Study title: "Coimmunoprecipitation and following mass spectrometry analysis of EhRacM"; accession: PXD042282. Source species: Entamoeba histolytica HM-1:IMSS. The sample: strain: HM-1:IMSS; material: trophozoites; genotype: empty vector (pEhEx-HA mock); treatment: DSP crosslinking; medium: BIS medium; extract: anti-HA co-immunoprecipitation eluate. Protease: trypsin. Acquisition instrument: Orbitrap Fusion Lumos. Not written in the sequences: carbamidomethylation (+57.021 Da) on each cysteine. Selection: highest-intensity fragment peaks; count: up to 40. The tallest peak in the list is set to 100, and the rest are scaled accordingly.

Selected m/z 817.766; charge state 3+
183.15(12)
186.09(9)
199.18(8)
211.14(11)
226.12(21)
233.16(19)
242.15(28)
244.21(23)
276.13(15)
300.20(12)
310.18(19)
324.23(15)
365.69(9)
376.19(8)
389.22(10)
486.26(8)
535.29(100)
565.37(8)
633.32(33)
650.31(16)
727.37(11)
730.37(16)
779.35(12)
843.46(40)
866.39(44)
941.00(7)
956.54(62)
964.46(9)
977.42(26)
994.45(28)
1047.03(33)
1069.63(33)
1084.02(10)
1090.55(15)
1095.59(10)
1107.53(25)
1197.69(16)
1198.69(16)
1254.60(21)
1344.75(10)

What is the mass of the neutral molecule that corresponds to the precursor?
2450.276 Da. Working: subtract the proton mass 1.00728 from the m/z, then multiply by 3.

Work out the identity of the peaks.
310.18 is y2 +YK | 535.29 is y4 +PQ | 650.31 is y5 +D | 779.35 is y6 +E | 866.39 is y7 +S | 994.45 is y8 +Q | 1107.53 is y9 +L | 1254.60 is y10 +F | 486.26 is b4 | 633.32 is b5 +F | 730.37 is b6 +P | 365.69 is b6^2 | 843.46 is b7 +L | 956.54 is b8 +L | 1069.63 is b9 +I | 1197.69 is b10 +Q | 1344.75 is b11 +F | 977.42 is y8-NH3 | 183.15 is internal-PL-CO | 211.14 is internal-PL | 226.12 is internal-PQ | 242.15 is internal-IQ | 276.13 is internal-QF | 324.23 is internal-PLL | 376.19 is internal-DLF | 389.22 is internal-IQF | 565.37 is internal-PLLIQ | 1198.69 is b10 13C

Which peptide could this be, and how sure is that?
KEDLFPLLIQFLQSEDPQYK
ID confidence: confident, 99%
Other contenders: none found

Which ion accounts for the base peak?
That peak, m/z 535.29, is y4: the last 4 residues (PQYK), charge 1+.

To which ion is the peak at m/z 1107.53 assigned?
The identity of the m/z 1107.53 peak is y9: the last 9 residues (LQSEDPQYK), charge 1+.

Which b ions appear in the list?
b4, b5, b6, b7, b8, b9, b10 and b11.

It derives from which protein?
EF-hand calcium-binding domain containing protein (EHI_148810, B1N2G5), residues 23 to 42.